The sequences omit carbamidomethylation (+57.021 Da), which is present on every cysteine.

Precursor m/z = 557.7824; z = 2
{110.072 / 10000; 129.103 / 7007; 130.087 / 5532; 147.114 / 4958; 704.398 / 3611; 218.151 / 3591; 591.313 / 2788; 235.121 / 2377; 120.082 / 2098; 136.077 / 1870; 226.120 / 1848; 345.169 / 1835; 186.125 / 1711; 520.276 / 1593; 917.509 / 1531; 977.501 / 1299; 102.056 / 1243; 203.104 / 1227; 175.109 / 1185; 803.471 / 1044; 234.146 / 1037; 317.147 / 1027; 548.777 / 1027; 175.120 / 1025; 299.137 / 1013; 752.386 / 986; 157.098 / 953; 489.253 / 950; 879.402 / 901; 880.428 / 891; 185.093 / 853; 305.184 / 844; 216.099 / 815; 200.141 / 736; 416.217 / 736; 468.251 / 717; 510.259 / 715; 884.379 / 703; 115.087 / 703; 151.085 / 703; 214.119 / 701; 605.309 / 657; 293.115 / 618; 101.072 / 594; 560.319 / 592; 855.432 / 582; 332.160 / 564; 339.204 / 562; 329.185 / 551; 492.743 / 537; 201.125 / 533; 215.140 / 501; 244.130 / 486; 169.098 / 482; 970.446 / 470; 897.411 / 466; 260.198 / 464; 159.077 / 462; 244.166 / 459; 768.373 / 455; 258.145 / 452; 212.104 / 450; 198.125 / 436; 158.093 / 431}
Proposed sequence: HPQLEYEAK (prob. 0.99)
PTMs: none
Chemical formula: C50H75N13O16
Mass error: +4.3 ppm
Backbone bonds with an ion: 7 of 8
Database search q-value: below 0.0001
From protein: non-specific serine/threonine protein kinase (FOB64_001945, A0A8H6F4A5)
Protein positions: 46-54
Fragment annotation:
110.072 → imm H
129.103 → y1-H2O
130.087 → y1-NH3
147.114 → y1
218.151 → y2
235.121 → b2
136.077 → imm Y
226.120 → internal PQ
345.169 → b3-H2O
977.501 → y8
102.056 → imm E
548.777 → precursor-H2O^2+
752.386 → y6
489.253 → y8^2+
879.402 → b7-H2O
200.141 → y2-H2O
468.251 → internal PQLE
510.259 → y4
605.309 → b5
293.115 → internal EY
101.072 → imm Q
339.204 → internal PQL
329.185 → y3-H2O
201.125 → y2-NH3
897.411 → b7
768.373 → b6
198.125 → internal PQ-CO

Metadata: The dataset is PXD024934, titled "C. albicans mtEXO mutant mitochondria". This one is from Candida albicans. Recorded for this sample: material: isolated mitochondria; extract: FASP trypsin digest. Proteins were cut into peptides with trypsin. Fragmentation was carried out by HCD, with LTQ Orbitrap Elite as the instrument.